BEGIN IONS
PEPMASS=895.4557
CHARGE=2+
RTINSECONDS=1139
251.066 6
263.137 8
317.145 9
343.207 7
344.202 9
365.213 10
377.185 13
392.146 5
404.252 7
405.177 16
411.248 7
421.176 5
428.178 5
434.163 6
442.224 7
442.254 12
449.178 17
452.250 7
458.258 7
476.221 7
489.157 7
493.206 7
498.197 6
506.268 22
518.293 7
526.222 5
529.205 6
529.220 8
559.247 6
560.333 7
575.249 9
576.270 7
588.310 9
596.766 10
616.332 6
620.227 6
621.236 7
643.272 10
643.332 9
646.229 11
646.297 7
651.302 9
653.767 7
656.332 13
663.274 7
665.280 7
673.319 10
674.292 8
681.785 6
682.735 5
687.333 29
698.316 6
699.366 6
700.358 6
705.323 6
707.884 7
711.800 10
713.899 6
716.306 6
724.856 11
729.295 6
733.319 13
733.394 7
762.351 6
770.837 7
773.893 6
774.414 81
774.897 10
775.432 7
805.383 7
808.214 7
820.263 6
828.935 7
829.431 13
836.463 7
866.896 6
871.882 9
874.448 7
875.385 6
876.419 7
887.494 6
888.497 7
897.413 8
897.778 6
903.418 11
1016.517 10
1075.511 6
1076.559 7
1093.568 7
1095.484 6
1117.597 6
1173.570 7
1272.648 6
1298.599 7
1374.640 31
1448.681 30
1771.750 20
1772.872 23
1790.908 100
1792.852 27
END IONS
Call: AATDC[+57.0215]TIGIIPPQSFAK (90%)
Modifications: carbamidomethylation on C5 | Calculated monoisotopic mass: 1788.9080 Da | Explained intensity: 16% | Backbone bonds with an ion: 7 of 16 | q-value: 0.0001 | From protein: Lysophospholipase NTE1 (NTE1, Q04958) | Organism: Saccharomyces cerevisiae | Observed mass: 1788.897 Da | Residues the ladder does not order: A1-T3, D4-T6, G8-I9, P11-Q13, F15-K17
Peak annotations:
- 365.21: y3
- 452.25: y4
- 620.23: b6
- 705.32: a7
- 707.88: y13-NH3++
- 733.32: b7
- 773.89: y14++
- 774.41: y7
- 887.49: y8
- 888.50: y8 isotope
- 903.42: b9
- 1016.52: b10

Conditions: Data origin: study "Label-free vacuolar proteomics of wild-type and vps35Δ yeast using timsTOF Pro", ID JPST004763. Taxonomy: Saccharomyces cerevisiae. Sample conditions: strain: BY4741; material: isolated vacuoles; genotype: vps35 deletion; time: stationary phase. Proteins were proteolysed with trypsin. Acquisition was done on timsTOF Pro.